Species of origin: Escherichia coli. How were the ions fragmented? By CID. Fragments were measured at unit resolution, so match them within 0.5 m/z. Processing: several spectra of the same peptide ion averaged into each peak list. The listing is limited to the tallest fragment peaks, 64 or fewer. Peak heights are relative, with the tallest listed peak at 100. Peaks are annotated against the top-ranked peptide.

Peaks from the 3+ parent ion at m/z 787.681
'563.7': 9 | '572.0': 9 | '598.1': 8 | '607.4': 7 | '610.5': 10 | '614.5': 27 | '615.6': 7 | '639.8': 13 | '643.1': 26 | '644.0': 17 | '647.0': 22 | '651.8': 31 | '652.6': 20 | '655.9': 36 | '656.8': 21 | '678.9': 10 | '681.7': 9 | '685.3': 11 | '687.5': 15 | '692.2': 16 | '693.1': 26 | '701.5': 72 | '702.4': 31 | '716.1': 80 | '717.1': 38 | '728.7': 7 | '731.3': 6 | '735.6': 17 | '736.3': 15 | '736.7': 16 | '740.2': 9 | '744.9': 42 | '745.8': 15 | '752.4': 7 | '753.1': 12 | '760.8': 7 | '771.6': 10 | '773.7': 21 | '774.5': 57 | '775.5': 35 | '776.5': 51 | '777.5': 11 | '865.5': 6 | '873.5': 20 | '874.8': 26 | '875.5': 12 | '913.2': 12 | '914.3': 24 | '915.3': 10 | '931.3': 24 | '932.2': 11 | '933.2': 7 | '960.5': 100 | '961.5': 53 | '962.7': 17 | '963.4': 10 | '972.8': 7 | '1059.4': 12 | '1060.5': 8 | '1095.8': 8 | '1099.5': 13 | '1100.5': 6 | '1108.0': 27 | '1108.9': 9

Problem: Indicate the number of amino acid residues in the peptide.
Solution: The peptide has 20 residues.

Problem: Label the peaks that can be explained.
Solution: [(614.5, "y6"), (774.5, "y7"), (873.5, "y8"), (960.5, "y9"), (610.5, "y11++"), (716.1, "y13++"), (773.7, "y14++"), (931.3, "b7"), (572.0, "b9++"), (651.8, "b10++"), (701.5, "b11++"), (744.9, "b12++"), (865.5, "b14-H2O++"), (1108.0, "b19++ or y19-H2O++"), (615.6, "y6 isotope"), (775.5, "y7 isotope"), (932.2, "b7 isotope"), (961.5, "y9 isotope")]

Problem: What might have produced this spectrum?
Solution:
  QC(cam)MHC(cam)VDPNC(cam)VSVC(cam)PVSALK, 0.99

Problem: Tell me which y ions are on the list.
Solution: y6, y7, y8, y9, y11, y13 and y14.

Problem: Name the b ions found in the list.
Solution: b7, b9, b10, b11 and b12.

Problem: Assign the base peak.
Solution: m/z 960.5 is labelled y9, which refers to the last 9 residues (SVCPVSALK), charge 1+.